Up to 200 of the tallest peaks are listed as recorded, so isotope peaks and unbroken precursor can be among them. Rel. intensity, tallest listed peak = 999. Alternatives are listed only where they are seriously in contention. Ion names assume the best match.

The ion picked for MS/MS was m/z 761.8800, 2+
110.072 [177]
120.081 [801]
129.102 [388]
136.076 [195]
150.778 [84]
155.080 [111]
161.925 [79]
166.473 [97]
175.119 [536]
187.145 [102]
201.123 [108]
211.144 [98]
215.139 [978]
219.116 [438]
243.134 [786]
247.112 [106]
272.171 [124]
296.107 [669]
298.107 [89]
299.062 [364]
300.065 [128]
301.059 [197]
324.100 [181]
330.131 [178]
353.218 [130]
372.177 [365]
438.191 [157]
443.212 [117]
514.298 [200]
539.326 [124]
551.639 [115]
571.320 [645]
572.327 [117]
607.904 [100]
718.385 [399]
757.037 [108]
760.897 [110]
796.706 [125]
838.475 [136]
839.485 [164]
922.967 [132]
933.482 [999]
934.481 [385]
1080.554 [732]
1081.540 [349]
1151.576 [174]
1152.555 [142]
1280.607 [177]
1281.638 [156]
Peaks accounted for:
175.119 y1
514.298 y4
571.320 y5
718.385 y6
933.482 y8
1080.554 y9
1151.576 y10
1280.607 y11
243.134 b2
372.177 b3
443.212 b4
215.139 a2
155.080 internal GP
211.144 internal PI
330.131 internal EEA
120.081 imm. F
572.327 y5 13C
934.481 y8 13C
Peptide: LEEAFSQFGPIER 99%
Modified residues: none; Bonds covered: 8 of 12; Protein match: Splicing factor, proline- and glutamine-rich (SFPQ, P23246); Observed mass: 1521.745 Da

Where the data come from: The sample under study is from Homo sapiens. Sample conditions: strain: K562; material: cultured cells; fraction: SCX fraction 3; method: Q Exactive, label-free. Tandem mass spectra were obtained by HCD.